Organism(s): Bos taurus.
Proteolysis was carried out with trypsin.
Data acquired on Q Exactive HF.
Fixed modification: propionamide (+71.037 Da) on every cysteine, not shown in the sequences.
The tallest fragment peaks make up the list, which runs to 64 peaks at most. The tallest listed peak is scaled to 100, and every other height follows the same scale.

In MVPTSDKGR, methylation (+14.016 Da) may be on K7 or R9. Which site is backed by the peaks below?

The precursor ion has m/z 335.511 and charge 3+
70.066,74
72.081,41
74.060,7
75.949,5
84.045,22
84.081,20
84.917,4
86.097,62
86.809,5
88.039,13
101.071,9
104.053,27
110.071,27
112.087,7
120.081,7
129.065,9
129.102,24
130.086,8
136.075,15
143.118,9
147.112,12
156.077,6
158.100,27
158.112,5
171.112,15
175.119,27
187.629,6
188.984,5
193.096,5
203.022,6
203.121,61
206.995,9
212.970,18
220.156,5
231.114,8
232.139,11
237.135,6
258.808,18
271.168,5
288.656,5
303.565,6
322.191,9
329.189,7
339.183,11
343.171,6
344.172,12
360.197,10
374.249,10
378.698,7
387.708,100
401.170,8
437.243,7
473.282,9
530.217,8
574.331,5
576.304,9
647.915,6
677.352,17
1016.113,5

The modification lies on K7, hence MVPTSDK(+14.02)GR. Agreement with y(1) at 175.119 and y(2) at 232.139 is found for K7 but not for R9.

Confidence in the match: 85%
Interpreted peaks:
  70.066 Imm-P
  72.081 Imm-V
  74.060 Imm-T
  88.039 Imm-D
  104.053 Imm-M
  112.087 Imm-R-NH3
  175.119 y(1)
  187.629 y(3)(2+)
  203.121 a(2)
  231.114 b(2)
  232.139 y(2)
  258.808 y(7)(3+)
  288.656 y(5)(2+)
  339.183 y(6)(2+)
  374.249 y(3)
  378.698 y(7)-H2O(2+)
  387.708 y(7)(2+)
  437.243 y(8)(2+)
  576.304 y(5)
  677.352 y(6)